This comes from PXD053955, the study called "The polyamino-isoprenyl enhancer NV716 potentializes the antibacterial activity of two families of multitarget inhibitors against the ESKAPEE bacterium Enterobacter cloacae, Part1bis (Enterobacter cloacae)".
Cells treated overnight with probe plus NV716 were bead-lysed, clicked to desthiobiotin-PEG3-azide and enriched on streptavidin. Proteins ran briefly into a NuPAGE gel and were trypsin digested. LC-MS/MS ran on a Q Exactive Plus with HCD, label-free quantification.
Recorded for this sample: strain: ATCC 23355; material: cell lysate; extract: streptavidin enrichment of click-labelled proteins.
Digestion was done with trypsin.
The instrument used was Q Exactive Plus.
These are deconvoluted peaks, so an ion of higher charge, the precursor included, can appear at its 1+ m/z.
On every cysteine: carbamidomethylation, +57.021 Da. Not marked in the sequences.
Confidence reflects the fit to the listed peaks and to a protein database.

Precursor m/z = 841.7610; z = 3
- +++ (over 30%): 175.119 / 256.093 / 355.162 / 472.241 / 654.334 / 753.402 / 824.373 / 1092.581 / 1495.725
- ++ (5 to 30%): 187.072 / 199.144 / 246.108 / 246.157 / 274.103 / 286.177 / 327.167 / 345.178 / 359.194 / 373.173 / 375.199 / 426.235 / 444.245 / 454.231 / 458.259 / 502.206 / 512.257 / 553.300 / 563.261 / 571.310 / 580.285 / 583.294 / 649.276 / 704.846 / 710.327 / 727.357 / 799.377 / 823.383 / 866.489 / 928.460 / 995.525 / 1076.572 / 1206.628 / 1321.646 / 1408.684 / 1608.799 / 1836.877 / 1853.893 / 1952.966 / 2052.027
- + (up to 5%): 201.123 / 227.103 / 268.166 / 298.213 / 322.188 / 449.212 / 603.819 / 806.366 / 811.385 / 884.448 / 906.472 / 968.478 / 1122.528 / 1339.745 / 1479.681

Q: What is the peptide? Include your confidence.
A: DASVVVVSSAISSDNPEIVAAHEAR
Match probability: 99%

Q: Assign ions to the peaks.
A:
1092.58  y10
753.40  y7
1495.73  y14
355.16  b4-H2O
175.12  y1
654.33  y6
472.24  b5
256.09  b3-H2O
1408.68  y13
1608.80  y15
1952.97  y19
373.17  b4
2052.03  y20
1853.89  y18
583.29  y5
454.23  b5-H2O
571.31  b6
866.49  y8
274.10  b3
1206.63  y11
1321.65  y12
553.30  b6-H2O
512.26  y4
187.07  b2
345.18  a4
246.16  y2
995.53  y9
444.25  a5
199.14  internal-VV
704.85  y13++
246.11  a3
286.18  internal-SVV
375.20  y3
1836.88  y18-NH3
359.19  internal-SSAI
298.21  internal-VVV
201.12  internal-IS
268.17  internal-SVV-H2O
603.82  y11++
227.10  internal-PE
968.48  y19-NH3++

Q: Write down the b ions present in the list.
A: b2, b3, b4, b5 and b6.

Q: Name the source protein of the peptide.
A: UDP-N-acetylmuramate--L-alanine ligase (murC, A0A7H8U970), residues 78 to 102.

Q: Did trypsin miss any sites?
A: No, none.